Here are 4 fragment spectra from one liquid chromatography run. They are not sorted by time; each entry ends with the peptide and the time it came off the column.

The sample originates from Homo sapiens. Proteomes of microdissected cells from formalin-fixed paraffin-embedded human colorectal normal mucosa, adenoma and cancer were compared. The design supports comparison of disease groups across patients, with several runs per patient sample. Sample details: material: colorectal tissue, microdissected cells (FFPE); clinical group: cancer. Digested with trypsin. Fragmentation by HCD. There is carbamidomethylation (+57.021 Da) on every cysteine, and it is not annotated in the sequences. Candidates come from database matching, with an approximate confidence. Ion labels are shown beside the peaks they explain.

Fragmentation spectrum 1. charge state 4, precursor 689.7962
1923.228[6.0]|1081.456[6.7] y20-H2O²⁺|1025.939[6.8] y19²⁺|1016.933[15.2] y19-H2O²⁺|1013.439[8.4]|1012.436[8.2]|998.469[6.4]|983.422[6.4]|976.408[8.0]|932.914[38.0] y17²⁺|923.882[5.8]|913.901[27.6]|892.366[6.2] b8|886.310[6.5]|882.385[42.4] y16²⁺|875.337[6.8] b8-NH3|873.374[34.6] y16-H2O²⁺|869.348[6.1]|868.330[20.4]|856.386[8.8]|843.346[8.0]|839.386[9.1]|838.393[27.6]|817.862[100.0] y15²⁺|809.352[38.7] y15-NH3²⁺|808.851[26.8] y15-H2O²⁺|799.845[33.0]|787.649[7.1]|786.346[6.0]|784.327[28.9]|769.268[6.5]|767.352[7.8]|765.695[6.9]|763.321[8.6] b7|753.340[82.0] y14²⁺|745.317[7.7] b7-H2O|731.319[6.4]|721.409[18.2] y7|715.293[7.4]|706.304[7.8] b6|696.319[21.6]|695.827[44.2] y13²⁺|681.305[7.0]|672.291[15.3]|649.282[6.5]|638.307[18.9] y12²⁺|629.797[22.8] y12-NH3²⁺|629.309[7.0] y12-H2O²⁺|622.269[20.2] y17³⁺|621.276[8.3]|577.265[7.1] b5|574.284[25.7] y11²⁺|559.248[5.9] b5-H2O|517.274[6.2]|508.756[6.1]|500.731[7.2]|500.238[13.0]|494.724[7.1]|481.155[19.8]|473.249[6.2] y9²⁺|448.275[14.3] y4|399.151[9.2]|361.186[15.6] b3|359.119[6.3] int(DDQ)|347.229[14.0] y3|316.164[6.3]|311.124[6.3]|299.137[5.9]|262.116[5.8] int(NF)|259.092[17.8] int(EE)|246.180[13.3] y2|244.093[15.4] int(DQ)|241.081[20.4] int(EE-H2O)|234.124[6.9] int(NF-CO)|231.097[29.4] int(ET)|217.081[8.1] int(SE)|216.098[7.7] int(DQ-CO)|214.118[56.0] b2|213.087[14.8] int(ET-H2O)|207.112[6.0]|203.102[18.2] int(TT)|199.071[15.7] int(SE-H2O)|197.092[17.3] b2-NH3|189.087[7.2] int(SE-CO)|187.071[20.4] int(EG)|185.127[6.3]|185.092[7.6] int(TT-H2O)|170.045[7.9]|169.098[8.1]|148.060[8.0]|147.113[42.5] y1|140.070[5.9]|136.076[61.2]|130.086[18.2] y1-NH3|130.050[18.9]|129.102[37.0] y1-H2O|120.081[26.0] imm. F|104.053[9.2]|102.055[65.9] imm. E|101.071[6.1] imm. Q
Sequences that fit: {"VNFSEEGETEEDDQDSSHSSVTTVK": 0.99}
Eluted at 83.9 min

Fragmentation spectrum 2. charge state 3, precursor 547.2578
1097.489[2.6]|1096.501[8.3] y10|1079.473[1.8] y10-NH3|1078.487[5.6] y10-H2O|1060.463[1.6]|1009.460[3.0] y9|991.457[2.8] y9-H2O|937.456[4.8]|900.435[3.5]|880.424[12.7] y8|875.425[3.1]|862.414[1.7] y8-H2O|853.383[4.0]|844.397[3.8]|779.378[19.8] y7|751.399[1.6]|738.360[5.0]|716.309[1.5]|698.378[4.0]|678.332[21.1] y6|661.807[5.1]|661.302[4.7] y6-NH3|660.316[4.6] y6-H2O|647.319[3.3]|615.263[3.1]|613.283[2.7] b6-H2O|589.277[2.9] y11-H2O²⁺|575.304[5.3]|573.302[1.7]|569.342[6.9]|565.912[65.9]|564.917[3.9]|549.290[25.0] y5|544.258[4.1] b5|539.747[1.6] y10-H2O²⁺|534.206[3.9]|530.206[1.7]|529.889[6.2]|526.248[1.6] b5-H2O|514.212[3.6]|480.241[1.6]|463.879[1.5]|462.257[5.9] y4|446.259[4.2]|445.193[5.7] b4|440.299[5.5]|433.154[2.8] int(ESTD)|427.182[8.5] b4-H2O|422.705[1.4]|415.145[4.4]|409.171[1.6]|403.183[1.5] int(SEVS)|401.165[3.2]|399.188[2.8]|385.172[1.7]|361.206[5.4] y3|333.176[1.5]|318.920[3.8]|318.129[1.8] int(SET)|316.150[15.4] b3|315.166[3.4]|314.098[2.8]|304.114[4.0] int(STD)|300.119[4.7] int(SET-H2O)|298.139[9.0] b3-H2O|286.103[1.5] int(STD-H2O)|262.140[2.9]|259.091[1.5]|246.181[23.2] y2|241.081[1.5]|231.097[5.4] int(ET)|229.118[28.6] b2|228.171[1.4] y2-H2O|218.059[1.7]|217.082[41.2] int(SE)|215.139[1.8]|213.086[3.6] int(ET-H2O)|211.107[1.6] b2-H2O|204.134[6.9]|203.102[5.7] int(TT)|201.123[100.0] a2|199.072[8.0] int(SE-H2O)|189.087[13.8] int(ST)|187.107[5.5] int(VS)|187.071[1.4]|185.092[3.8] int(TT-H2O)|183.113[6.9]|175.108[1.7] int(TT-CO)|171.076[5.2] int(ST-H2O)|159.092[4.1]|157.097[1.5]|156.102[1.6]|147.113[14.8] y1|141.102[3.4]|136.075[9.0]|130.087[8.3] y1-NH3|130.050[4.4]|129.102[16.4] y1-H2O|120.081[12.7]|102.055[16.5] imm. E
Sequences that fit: {"DLSEVSETTESTDVK": 0.99}
Eluted at 88.1 min

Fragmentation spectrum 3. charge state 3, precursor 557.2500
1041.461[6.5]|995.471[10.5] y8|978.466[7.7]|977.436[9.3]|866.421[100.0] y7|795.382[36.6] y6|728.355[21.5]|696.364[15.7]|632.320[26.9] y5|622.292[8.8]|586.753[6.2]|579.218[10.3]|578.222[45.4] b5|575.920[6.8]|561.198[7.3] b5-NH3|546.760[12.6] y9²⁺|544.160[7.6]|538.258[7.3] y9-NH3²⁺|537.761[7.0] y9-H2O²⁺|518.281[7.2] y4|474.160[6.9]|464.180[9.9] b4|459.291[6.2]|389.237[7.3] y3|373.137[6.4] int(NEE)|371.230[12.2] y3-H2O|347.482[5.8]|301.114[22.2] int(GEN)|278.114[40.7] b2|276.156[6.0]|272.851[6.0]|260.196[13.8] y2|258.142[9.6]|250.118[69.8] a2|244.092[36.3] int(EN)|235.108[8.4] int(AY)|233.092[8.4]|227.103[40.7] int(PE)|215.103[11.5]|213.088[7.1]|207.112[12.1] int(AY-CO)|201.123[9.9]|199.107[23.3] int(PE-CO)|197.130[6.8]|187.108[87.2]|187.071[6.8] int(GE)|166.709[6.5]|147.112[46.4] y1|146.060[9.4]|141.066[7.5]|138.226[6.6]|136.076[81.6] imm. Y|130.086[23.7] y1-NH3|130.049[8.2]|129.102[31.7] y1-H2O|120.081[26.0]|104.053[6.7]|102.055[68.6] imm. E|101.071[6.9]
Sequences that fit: {"NYGENPEAYNEELK": 0.99}
Eluted at 88.5 min

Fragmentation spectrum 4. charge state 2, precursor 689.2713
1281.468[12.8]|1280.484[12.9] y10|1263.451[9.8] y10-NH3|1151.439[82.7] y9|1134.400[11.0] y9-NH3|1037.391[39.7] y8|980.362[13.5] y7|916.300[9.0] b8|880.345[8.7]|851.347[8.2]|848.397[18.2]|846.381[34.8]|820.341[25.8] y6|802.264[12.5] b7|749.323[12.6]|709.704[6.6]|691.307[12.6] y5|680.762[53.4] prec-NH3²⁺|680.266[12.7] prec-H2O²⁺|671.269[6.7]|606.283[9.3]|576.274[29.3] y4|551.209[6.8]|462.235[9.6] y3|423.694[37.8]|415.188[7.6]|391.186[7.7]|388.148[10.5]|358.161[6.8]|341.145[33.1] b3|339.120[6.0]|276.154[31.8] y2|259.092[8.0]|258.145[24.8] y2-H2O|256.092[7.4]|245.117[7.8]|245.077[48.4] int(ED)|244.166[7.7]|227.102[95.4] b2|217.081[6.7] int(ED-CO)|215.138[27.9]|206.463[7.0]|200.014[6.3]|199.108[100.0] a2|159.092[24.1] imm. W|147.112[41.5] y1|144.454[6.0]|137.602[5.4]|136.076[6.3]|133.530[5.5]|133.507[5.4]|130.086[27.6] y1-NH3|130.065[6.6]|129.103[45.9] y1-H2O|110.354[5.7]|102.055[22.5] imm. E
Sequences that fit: {"PENGCEDNWEK": 0.99}
Eluted at 45.0 min